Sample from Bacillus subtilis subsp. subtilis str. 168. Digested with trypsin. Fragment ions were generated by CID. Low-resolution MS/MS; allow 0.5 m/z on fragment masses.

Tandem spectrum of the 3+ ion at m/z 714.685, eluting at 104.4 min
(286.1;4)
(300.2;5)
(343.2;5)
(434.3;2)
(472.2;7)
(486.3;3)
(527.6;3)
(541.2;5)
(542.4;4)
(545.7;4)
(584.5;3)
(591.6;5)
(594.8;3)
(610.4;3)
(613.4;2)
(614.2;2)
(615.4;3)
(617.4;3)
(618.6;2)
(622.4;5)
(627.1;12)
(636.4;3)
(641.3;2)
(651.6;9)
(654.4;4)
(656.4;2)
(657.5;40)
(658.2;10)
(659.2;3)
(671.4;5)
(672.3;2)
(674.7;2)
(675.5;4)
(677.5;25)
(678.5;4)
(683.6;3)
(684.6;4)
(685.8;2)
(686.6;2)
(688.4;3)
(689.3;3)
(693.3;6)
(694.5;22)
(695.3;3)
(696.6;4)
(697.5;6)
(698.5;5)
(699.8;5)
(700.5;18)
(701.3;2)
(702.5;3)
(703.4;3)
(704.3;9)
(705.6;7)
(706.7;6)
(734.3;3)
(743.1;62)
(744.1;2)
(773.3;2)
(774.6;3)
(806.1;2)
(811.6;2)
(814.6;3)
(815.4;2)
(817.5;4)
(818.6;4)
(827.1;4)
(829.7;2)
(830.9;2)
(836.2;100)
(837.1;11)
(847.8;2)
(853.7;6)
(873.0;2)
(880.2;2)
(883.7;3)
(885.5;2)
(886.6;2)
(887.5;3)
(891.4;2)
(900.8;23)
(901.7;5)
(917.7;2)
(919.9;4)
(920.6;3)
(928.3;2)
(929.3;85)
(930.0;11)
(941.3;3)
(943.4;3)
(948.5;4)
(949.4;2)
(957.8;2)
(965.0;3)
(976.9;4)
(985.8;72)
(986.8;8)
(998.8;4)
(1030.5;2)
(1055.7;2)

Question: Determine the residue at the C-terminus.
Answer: The residue is lysine (K).

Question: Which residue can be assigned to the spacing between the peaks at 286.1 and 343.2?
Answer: Observed difference: 57.1. Matching residue: glycine (G). Residue mass: 57.0.

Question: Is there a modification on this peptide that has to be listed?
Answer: Yes. Modification entry: carbamylation on the N-terminus.

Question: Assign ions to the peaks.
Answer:
627.1  y11^2+
677.5  y12^2+
743.1  y13^2+
836.2  y14^2+
900.8  y15^2+
929.3  y16^2+
985.8  y17^2+
657.5  y17^3+
286.1  b2
343.2  b3
472.2  b4
658.2  b5
651.6  y17-H2O^3+ or y5-H2O
659.2  b5 M+1

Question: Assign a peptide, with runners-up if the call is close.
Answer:
  (carb)-ELGEWMTANVTVVRHNDK (prob. 0.85)
  something unlisted (prob. 0.15)